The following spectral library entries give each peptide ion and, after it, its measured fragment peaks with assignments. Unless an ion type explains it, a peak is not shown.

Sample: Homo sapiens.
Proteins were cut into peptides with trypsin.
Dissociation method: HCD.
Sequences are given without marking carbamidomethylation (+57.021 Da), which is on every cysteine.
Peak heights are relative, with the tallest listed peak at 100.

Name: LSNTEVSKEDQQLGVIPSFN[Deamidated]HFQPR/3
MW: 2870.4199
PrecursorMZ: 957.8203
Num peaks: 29
272.173 6 y2
400.234 3 y3
527.251 5 b5-H2O
545.261 5 b5
547.310 4 y4
556.771 3 y9-H2O++
565.776 37 y9++
622.318 9 y10++
626.318 5 b6-H2O
627.307 2 b6-NH3
644.330 5 b6
671.318 2 b12-H2O++
671.817 4 b12-NH3++
680.329 10 b12++
684.361 16 y5
756.876 9 b14-NH3++
765.377 10 b14++
799.386 3 y6
806.403 2 b15-NH3++
814.906 3 b15++
1033.490 7 y8
1112.535 3 y9-H2O
1113.512 2 y9-NH3
1114.565 5 y19++
1130.548 100 y9
1231.596 2 b11
1243.626 19 y10
1359.654 2 b12
1399.719 11 y12
Match confidence: 0.99